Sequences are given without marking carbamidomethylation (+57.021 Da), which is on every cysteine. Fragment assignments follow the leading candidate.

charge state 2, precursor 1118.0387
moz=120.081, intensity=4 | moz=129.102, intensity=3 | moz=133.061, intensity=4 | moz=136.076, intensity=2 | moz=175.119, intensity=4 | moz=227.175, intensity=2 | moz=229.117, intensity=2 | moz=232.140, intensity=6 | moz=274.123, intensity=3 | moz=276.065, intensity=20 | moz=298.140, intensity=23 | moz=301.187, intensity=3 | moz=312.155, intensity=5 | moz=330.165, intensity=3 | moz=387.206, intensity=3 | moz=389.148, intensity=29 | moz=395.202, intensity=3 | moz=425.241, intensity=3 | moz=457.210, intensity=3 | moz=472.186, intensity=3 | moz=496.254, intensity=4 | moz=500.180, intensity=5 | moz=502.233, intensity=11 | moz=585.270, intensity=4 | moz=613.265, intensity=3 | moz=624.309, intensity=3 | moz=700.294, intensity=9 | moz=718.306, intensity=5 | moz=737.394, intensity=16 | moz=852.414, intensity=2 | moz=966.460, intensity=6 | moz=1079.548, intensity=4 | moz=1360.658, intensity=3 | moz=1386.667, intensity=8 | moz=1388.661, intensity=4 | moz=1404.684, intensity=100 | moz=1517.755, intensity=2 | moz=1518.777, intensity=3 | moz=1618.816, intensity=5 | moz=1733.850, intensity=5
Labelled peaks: y1 +R = 175.119; y2 +G = 232.140; y3 +Y = 395.202; y4 +T = 496.254; y5 +Q = 624.309; y6 +L = 737.394; y7 +D = 852.414; y8 +N = 966.460; y9 +I = 1079.548; y12 +PNN = 1404.684; y14 +TI = 1618.816; y15 +D = 1733.850; b2 +DC = 276.065; b3 +L = 389.148; b4 +L = 502.233; b6 +DT = 718.306; y12-H2O = 1386.667; b6-H2O = 700.294; int LL = 227.175; int LD = 229.117; int CL = 274.123; int LDT-H2O = 312.155; int LDT = 330.165; int CLL = 387.206; Imm-Y = 136.076
Shortlist:
1) DCLLDTIPNNINDLQTYGR	near certain, 99%
Chemical formula: C94H151N27O34S | Precursor mass error: -0.4 ppm | Share of listed intensity explained: 80% | Bonds covered: 15 of 18

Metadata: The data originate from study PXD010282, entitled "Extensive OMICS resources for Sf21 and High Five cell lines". Species in the dataset: Spodoptera frugiperda and Trichoplusia ni. The sample: strain: Sf21; material: cells; extract: tryptic peptides, high pH reversed-phase prefractionated; method: MaxQuant Andromeda peak list, HCD FTMS. The digest was prepared with trypsin. Charge deconvolution was applied to those fragments whose charge was readable.